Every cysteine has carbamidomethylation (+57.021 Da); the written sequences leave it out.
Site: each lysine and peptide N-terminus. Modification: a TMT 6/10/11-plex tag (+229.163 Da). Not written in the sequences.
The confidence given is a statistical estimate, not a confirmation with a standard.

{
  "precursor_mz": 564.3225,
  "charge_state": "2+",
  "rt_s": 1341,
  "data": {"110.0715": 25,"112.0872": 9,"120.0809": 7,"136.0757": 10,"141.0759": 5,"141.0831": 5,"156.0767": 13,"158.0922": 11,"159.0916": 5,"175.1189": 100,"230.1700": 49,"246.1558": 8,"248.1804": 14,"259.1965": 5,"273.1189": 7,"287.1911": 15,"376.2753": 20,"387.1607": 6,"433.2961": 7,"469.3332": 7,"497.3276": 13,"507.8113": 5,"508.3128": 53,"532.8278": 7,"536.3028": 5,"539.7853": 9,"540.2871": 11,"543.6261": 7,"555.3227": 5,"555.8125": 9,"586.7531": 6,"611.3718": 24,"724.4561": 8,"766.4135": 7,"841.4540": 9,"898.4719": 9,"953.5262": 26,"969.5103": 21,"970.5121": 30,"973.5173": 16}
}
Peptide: GPINLNDR, probability 98%
Calculated mass: 1126.6298 Da
Precursor mass error: +0.6 ppm
Intensity explained: 50%
Backbone bonds with an ion: 5 of 7
Taxon: Oceanidesulfovibrio marinus
Neutral mass: 1126.630 Da
Peptide ends: one end was not made by the enzyme
Order taken from the database: P2-I3, N6-D7
Assigned peaks:
| m/z | ion |
|---|---|
| 175.1189 | y1+ |
| 230.1700 | intact tag |
| 953.5262 | b7+ |
| 611.3718 | b4+ |
| 287.1911 | b1+ |
| 497.3276 | b3+ |
| 158.0922 | y1-NH3+ |
| 841.4540 | y7+ |
| 555.8125 | p-NH3++ |
| 112.0872 | immonium R-NH3 |
| 724.4561 | b5+ |
| 273.1189 | y2-NH3+ |
| 469.3332 | a3+ |
| 387.1607 | y3-NH3+ |
| 259.1965 | a1+ |
| 555.3227 | p-H2O++ |

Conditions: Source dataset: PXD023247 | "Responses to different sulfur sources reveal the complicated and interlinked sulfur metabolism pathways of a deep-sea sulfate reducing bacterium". This sample is of Oceanidesulfovibrio marinus origin. Sample conditions: run type: fraction series; strain: CS1; material: cells. enzyme=trypsin. Acquired on Q Exactive Plus with HCD.